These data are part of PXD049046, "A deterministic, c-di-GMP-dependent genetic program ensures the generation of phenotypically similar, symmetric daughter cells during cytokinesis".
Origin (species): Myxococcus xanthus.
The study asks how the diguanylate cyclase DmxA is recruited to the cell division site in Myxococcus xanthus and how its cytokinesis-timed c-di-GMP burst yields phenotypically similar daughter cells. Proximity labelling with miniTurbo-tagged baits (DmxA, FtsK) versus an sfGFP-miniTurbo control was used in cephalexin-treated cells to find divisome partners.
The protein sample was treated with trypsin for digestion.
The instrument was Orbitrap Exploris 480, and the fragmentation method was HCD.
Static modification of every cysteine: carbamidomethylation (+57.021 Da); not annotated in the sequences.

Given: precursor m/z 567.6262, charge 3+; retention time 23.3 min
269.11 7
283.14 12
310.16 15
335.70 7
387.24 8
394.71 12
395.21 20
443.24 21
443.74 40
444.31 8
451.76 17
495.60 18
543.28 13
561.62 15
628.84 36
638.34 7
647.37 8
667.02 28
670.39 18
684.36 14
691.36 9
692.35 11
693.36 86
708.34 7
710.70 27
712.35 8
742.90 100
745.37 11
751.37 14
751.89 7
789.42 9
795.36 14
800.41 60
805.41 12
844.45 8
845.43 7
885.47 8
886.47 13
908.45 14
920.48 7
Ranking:
#1 TDVEK[+226.0776]ELTDLRR, probability 90%
Modifications: biotinylation on K5 | Calculated monoisotopic mass: 1699.8563 Da | Mass error: +0.3 ppm | Matched intensity: 49% | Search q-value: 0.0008 | Neutral mass: 1699.857 Da
Fragment ions: 387.24 is y6^2+ | 444.31 is y3 | 451.76 is y7^2+ | 495.60 is y10^3+ | 561.62 is precursor-H2O^3+ | 628.84 is y8^2+ | 684.36 is y9-H2O^2+ | 693.36 is y9^2+ | 742.90 is y10^2+ | 800.41 is y11^2+ | 885.47 is y7-NH3